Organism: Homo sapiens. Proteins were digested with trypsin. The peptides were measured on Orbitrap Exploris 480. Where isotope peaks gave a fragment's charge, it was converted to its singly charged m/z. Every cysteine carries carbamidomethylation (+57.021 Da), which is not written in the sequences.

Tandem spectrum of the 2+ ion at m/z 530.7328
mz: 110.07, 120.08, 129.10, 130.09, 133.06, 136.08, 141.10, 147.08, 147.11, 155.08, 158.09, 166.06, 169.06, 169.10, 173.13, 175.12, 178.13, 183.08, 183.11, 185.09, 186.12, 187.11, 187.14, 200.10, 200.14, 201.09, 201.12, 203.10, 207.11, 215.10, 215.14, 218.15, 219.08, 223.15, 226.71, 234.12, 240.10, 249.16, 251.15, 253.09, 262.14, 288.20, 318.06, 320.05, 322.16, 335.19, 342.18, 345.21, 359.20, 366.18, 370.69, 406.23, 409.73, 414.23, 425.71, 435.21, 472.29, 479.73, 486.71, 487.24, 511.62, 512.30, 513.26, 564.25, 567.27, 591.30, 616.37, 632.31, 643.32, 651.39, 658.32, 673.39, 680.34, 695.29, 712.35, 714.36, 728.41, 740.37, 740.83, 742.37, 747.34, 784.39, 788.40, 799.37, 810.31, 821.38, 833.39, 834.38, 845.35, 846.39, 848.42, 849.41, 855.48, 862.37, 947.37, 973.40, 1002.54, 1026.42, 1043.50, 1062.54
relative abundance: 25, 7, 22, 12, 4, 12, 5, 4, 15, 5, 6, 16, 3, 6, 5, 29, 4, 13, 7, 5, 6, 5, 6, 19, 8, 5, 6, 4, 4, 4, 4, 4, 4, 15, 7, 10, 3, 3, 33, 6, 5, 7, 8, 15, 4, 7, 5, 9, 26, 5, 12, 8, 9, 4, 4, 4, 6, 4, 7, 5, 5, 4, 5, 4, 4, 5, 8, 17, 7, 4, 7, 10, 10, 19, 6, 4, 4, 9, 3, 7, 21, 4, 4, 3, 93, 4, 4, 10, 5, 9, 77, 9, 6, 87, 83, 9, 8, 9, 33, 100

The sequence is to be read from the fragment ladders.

From precursor m/z 530.7328 and charge 2+, the neutral mass comes to 1059.451 Da.

From the C-terminus, the y series, with water plus one proton (19.018) as its origin:
y1 175.12: +156.10 = R
y3 435.21: +260.09 = possibly E + M (order not shown)
y4 564.25: +129.04 = E
y5 695.29: +131.04 = M
y6 810.31: +115.02 = D
y7 947.37: +137.06 = H
Delta (MH+ - last y): 113.09 = L/I

The b series is read from the N-terminus and starts from a proton (1.007):
b2 251.15: +250.14 = possibly H + L/I (order not shown)
b3 366.18: +115.03 = D

These singly charged ions give only part of the sequence: LHDME(260.09 Da)R. Leu and Ile weigh the same, so both are written L.

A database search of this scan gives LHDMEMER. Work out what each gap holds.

Gap 260.09 -> ME (260.083)
Total: 1059.448 Da calculated, 1059.451 Da from the precursor.

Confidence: very high, 99%
Assigned peaks: 175.12 -> y1, 435.21 -> y3, 564.25 -> y4, 695.29 -> y5, 810.31 -> y6, 947.37 -> y7, 251.15 -> b2, 366.18 -> b3, 158.09 -> y1-NH3, 223.15 -> a2, 110.07 -> immonium H